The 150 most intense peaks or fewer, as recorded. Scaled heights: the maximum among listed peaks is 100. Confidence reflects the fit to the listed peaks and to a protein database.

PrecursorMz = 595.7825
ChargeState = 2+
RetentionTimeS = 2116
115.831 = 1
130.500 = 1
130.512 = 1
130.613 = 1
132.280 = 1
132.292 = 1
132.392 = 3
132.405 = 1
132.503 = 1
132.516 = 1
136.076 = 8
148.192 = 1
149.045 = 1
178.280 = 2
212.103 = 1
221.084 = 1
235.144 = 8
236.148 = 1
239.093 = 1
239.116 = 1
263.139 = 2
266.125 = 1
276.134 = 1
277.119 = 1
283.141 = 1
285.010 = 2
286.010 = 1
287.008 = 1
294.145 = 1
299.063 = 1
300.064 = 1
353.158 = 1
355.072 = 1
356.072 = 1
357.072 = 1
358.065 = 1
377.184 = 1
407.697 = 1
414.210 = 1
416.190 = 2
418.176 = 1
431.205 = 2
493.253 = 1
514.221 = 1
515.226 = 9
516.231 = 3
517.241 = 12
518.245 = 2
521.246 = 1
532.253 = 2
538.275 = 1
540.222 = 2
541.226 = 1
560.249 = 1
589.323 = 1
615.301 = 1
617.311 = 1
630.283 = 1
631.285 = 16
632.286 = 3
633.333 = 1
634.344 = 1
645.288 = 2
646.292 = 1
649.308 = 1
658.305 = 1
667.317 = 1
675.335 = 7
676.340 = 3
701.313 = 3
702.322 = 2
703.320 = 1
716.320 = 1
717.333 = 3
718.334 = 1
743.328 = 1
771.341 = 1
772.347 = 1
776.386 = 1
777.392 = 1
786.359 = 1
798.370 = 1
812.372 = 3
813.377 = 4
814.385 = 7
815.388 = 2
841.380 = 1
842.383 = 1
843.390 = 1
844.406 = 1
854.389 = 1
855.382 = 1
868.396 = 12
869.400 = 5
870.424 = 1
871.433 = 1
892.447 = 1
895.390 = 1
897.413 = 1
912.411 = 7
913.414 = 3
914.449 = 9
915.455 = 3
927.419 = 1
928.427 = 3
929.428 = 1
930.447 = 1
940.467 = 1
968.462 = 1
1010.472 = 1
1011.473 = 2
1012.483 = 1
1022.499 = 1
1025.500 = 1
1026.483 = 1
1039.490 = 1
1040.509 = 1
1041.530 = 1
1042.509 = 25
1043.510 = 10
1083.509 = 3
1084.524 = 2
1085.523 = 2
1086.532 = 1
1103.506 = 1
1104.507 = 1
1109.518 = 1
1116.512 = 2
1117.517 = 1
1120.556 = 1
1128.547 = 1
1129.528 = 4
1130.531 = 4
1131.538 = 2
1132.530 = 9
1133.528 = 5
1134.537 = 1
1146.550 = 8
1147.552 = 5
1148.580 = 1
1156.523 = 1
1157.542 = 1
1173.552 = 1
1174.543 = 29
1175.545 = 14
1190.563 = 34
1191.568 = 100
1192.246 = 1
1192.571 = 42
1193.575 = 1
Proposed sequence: YVNPANTHQF
Estimated probability: 0.99
Mods: none | Molecular formula: C54H75N15O16 | Theoretical neutral mass: 1189.5516 Da | Precursor mass error: -1.0 ppm | Share of listed intensity explained: 39% | Bonds covered: 9 of 9 | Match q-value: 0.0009 | Source protein: DDB1- and CUL4-associated factor 8 (DCAF8, Q5TAQ9) | Residues: 338-347 | Taxon: Homo sapiens | Neutral mass: 1189.550 Da | Order not fixed by the main ion series: none
Assignments:
136.076	immonium Y
212.103	internal-NP
235.144	a2
236.148	a2 M+1
239.116	internal-TH
263.139	b2
266.125	internal-HQ
276.134	y2-18
277.119	y2-17
283.141	internal-NPA
294.145	y2
353.158	internal-NTH
377.184	b3
407.697	y7^2
416.190	z3+1
431.205	y3
515.226	y4-17
516.231	y4-17 M+1
517.241	z4+1
518.245	z4+1 M+1
521.246	internal-PANTH
532.253	y4
630.283	z5
631.285	z5+1
632.286	z5+1 M+1
646.292	y5
649.308	internal-PANTHQ
675.335	c6-1
676.340	c6-1 M+1
701.313	z6
702.322	z6+1
703.320	z6+1 M+1
717.333	y6
718.334	y6 M+1
776.386	c7-1
777.392	c7-1 M+1
798.370	z7
814.385	y7
815.388	y7 M+1
912.411	z8
913.414	z8+1
914.449	c8
915.455	c8 M+1
928.427	y8
929.428	y8 M+1
1010.472	y9-17
1011.473	z9
1012.483	z9+1
1042.509	c9
1043.510	c9 M+1
1190.563	prec

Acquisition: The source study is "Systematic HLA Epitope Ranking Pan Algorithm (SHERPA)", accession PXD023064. The sample was obtained from Homo sapiens. Protease treatment was omitted before the peptides were measured. Instrument and fragmentation method: Orbitrap Fusion Lumos, EThcD.